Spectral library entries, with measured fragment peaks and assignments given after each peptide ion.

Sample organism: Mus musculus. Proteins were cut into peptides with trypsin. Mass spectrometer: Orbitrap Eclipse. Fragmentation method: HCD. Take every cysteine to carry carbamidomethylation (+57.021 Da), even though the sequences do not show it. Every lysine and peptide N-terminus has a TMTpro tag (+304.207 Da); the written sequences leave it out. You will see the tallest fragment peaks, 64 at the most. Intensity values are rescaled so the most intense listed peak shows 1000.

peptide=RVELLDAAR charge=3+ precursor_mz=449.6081
BEGIN PEAKS
112.087, int 65 <R-NH3 immonium>
115.087, int 79
116.071, int 71
158.093, int 226 <y1-NH3>
175.119, int 587 <y1>
229.119, int 75 <internal-VE>
229.130, int 128 <y2-NH3>
231.162, int 110 <b1²⁺>
237.174, int 53
246.157, int 43 <y2>
300.167, int 67 <y3-NH3>
305.215, int 60 <whole tag>
317.194, int 978 <y3>
331.220, int 100
342.203, int 54 <internal-VEL>
345.217, int 160 <b3²⁺>
401.760, int 62 <b4²⁺>
415.194, int 63 <y4-NH3>
432.221, int 348 <y4>
444.290, int 195
458.302, int 66 <b5²⁺>
479.823, int 59
513.291, int 45
515.815, int 1000 <b6²⁺>
537.337, int 44
543.358, int 266 <b2-NH3>
545.305, int 375 <y5>
550.315, int 42
551.334, int 271 <b7²⁺>
572.855, int 45
584.828, int 90
585.328, int 92
586.852, int 69 <b8²⁺>
587.337, int 61
587.837, int 112
593.341, int 282
593.841, int 531
595.346, int 365
595.849, int 434
596.350, int 547
607.838, int 53
608.340, int 63
609.845, int 55
610.848, int 60
644.406, int 40
658.389, int 374 <y6>
672.401, int 329 <b3-NH3>
769.422, int 72 <y7-H2O>
785.485, int 112 <b4-NH3>
787.432, int 269 <y7>
869.486, int 91
870.486, int 158
873.497, int 97
874.500, int 103
875.504, int 158
886.500, int 449 <y8>
896.485, int 47
1024.555, int 61
1025.573, int 62
1026.553, int 95
1032.579, int 71
1034.585, int 88
1036.591, int 126
1038.590, int 80
END PEAKS
Probability correct: 0.99

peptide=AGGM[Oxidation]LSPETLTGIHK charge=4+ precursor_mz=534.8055
BEGIN PEAKS
110.072, int 47 <H immonium>
181.605, int 43
199.108, int 71 <internal-PE-CO>
201.124, int 39 <internal-LS>
227.103, int 118 <internal-PE>
230.171, int 34
273.173, int 31
294.694, int 197 <y2²⁺>
305.215, int 83 <whole tag>
310.140, int 68 <internal-PET-H2O>
319.169, int 231
328.151, int 151 <internal-PET>
329.715, int 62
373.231, int 44
376.252, int 85 <b1>
378.223, int 31
379.746, int 51 <y4²⁺>
387.228, int 140
388.289, int 62
419.228, int 93
419.258, int 51
430.271, int 110 <y5²⁺>
433.274, int 88 <b2>
433.925, int 85 <y9³⁺>
434.259, int 96 <y9³⁺ iso1>
441.235, int 38 <internal-PETL>
451.321, int 514 <y1>
486.813, int 57 <y6²⁺>
489.293, int 33
490.295, int 1000 <b3>
491.242, int 32
510.252, int 33
515.594, int 54
528.332, int 32 <y7-H2O²⁺>
532.342, int 111
537.336, int 169 <y7²⁺>
545.338, int 104
564.405, int 36
573.333, int 202 <b4-CH4SO>
581.294, int 58
588.380, int 575 <y2>
592.852, int 45 <y8-H2O²⁺>
599.304, int 52 <internal-PETLTG>
601.858, int 93 <y8²⁺>
631.411, int 65
637.331, int 978 <b4>
641.379, int 61 <y9-H2O²⁺>
641.880, int 70 <y9-H2O²⁺ iso1>
650.384, int 443 <y9²⁺>
661.018, int 31
684.393, int 42
686.416, int 44 <b5-CH4SO>
693.900, int 51 <y10²⁺>
701.464, int 57 <y3>
750.415, int 80 <b5>
758.486, int 203 <y4>
773.448, int 43 <b6-CH4SO>
837.447, int 59 <b6>
849.448, int 36
859.533, int 163 <y5>
972.618, int 33 <y6>
1139.625, int 43
1143.638, int 33
1144.642, int 50
END PEAKS
Probability correct: 0.99

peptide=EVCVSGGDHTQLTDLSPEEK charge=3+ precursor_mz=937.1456
BEGIN PEAKS
110.071, int 229 <H immonium>
181.598, int 66
181.605, int 53
230.114, int 53 <internal-TQ>
230.170, int 128
232.177, int 36
305.215, int 106 <whole tag>
388.288, int 56
434.257, int 206 <b1>
451.320, int 346 <y1>
533.325, int 148 <b2>
577.296, int 36
580.363, int 205 <y2>
609.299, int 254
623.297, int 325 <b9²⁺>
650.818, int 108
651.809, int 70
659.823, int 134
664.323, int 36
664.815, int 262 <b10-H2O²⁺>
673.328, int 76
673.822, int 308 <b10²⁺>
682.334, int 105
682.835, int 105
693.356, int 232 <b3>
709.406, int 90 <y3>
714.846, int 57
715.836, int 71
720.341, int 38
723.852, int 103
728.844, int 223 <b11-H2O²⁺>
737.850, int 359 <b11²⁺>
738.351, int 373 <b11²⁺ iso1>
764.430, int 49 <a4>
780.394, int 60
780.895, int 76
785.887, int 55
792.424, int 191 <b4>
794.392, int 135 <b12²⁺>
794.893, int 158 <b12²⁺ iso1>
806.458, int 1000 <y4>
827.404, int 36
835.912, int 58 <b13-H2O²⁺>
836.411, int 101 <b13-H2O²⁺ iso1>
875.480, int 43 <y5-H2O>
879.456, int 118 <b5>
893.424, int 120 <b14-H2O²⁺>
893.490, int 450 <y5>
893.924, int 166 <b14-H2O²⁺ iso1>
902.429, int 299 <b14²⁺>
902.930, int 404 <b14²⁺ iso1>
931.475, int 48 <precursor-NH3³⁺>
959.472, int 81
993.493, int 107 <b7>
1002.989, int 60
1006.575, int 199 <y6>
1108.526, int 538 <b8>
1121.601, int 142 <y7>
1217.588, int 47 <a9>
1222.649, int 218 <y8>
1245.585, int 98 <b9>
1327.150, int 54
1335.732, int 101 <y9>
1804.854, int 36
END PEAKS
Probability correct: 0.99

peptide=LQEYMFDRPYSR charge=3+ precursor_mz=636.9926
BEGIN PEAKS
120.081, int 129 <F immonium>
136.076, int 421 <Y immonium>
148.747, int 149
148.752, int 149
148.756, int 176
148.761, int 416
148.767, int 420
148.772, int 177
148.776, int 171
148.781, int 158
175.119, int 356 <y1>
181.601, int 364
230.170, int 120
258.108, int 122
305.215, int 173 <whole tag>
339.688, int 553 <y5²⁺>
390.304, int 99 <a1>
418.299, int 415 <b1>
421.173, int 97 <internal-QEY>
451.321, int 363
504.257, int 103 <y4-H2O>
505.241, int 134 <y4-NH3>
508.296, int 219
522.267, int 807 <y4>
538.347, int 114
546.358, int 315 <b2>
566.337, int 539
609.342, int 231
609.379, int 287
617.788, int 193 <y9²⁺>
618.289, int 376
619.367, int 131
631.322, int 112 <precursor-NH3³⁺>
633.389, int 159
661.343, int 334 <y5-NH3>
675.400, int 584 <b3>
678.369, int 385 <y5>
776.370, int 229 <y6-NH3>
803.381, int 103
838.464, int 244 <b4>
840.904, int 112
854.431, int 100
860.410, int 99
865.907, int 145
866.405, int 175
868.415, int 121
869.415, int 214
874.415, int 189
874.917, int 925
876.923, int 526
877.426, int 772
877.926, int 1000
880.432, int 100
923.438, int 339 <y7-NH3>
969.505, int 108 <b5>
1054.478, int 240 <y8-NH3>
1055.481, int 241 <y8-NH3 iso1>
1217.540, int 183 <y9-NH3>
1218.544, int 249 <y9-NH3 iso1>
1231.594, int 101 <b7>
1346.589, int 147 <y10-NH3>
1347.589, int 177 <y10-NH3 iso1>
1474.646, int 171 <y11-NH3>
1475.645, int 224 <y11-NH3 iso1>
END PEAKS
Probability correct: 0.99

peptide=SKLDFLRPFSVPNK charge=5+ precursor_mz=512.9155
BEGIN PEAKS
120.081, int 30 <F immonium>
167.082, int 38
212.103, int 70 <internal-PN>
230.171, int 49
305.215, int 124 <whole tag>
323.199, int 101 <y3-NH3²⁺>
331.211, int 34
331.712, int 417 <y3²⁺>
388.289, int 112
412.779, int 70 <b2²⁺>
450.318, int 27
451.320, int 373 <y1>
461.305, int 38
490.310, int 78 <b7³⁺>
526.834, int 163 <b4²⁺>
548.337, int 129 <y2-NH3>
562.352, int 96
564.362, int 42
565.364, int 557 <y2>
571.684, int 138 <b9³⁺>
576.332, int 56
586.031, int 31
590.691, int 68
591.363, int 474 <b5-H2O²⁺>
594.357, int 40
594.691, int 360
600.364, int 160 <b5²⁺>
600.695, int 889 <b10³⁺>
614.382, int 76
618.382, int 53
623.714, int 52
624.052, int 127
624.386, int 1000
627.714, int 46
633.384, int 51
633.717, int 367 <b11³⁺>
645.390, int 60 <y3-NH3>
656.909, int 33 <b6²⁺>
662.417, int 206 <y3>
726.448, int 95 <b7-NH3²⁺>
748.415, int 32
808.479, int 28
808.981, int 37
811.465, int 37
812.969, int 33
813.471, int 47
819.488, int 60
819.971, int 45
820.472, int 64
821.977, int 51
822.477, int 81
822.979, int 89
855.506, int 69
856.007, int 112
857.511, int 76
858.013, int 118
858.515, int 150
870.004, int 34
871.509, int 29
872.513, int 42
886.539, int 47
891.530, int 41 <b10-H2O²⁺>
900.538, int 155 <b10²⁺>
1560.902, int 26
END PEAKS
Probability correct: 0.99